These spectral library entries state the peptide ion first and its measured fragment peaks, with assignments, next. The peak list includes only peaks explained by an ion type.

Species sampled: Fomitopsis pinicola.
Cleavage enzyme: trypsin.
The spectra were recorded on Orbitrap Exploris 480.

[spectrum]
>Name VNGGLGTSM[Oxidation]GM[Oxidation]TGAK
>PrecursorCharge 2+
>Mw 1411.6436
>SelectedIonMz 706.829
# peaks
m/z: 908.414; Int: 1000 (y10-CH4SO)
m/z: 972.414; Int: 781 (y10)
m/z: 229.094; Int: 401 (NGG internal)
m/z: 214.118; Int: 347 (b2)
m/z: 750.349; Int: 275 (y8-CH4SO)
m/z: 814.343; Int: 256 (y8)
m/z: 311.136; Int: 251 (b4-NH3)
m/z: 851.392; Int: 219 (y9-CH4SO)
m/z: 890.414; Int: 198 (b10)
m/z: 172.072; Int: 181 (NG internal)
m/z: 342.179; Int: 175 (NGGL internal)
m/z: 328.162; Int: 154 (b4)
m/z: 915.397; Int: 154 (y9)
m/z: 580.278; Int: 150 (y6)
m/z: 727.312; Int: 141 (y7)
m/z: 147.113; Int: 138 (y1)
m/z: 376.219; Int: 130 (y4)
m/z: 1199.535; Int: 117 (y13)
m/z: 197.093; Int: 114 (b2-NH3)
m/z: 186.123; Int: 107 (a2)
m/z: 129.103; Int: 107 (y1-H2O)
m/z: 1021.497; Int: 92 (y11-CH4SO)
m/z: 686.349; Int: 91 (b8)
m/z: 486.714; Int: 79 (y10++)
m/z: 275.169; Int: 75 (y3)
m/z: 954.397; Int: 72 (y10-H2O)
Assignment confidence: 0.99

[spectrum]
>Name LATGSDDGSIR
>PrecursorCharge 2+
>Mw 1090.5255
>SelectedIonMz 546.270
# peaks
m/z: 907.411; Int: 1000 (y9)
m/z: 806.364; Int: 756 (y8)
m/z: 157.133; Int: 659 (a2)
m/z: 185.129; Int: 569 (b2)
m/z: 175.119; Int: 517 (y1)
m/z: 749.345; Int: 439 (y7)
m/z: 978.452; Int: 320 (y10)
m/z: 343.197; Int: 289 (b4)
m/z: 662.308; Int: 229 (y6)
m/z: 480.725; Int: 190 (y10-H2O++)
m/z: 159.077; Int: 169 (TG internal)
m/z: 445.206; Int: 154 (y9-H2O++)
m/z: 960.443; Int: 94 (y10-H2O)
m/z: 173.091; Int: 70 (AT internal)
m/z: 527.249; Int: 67 (b6-H2O)
m/z: 131.082; Int: 58 (TG-CO internal)
m/z: 141.064; Int: 58 (TG-H2O internal)
Assignment confidence: 0.99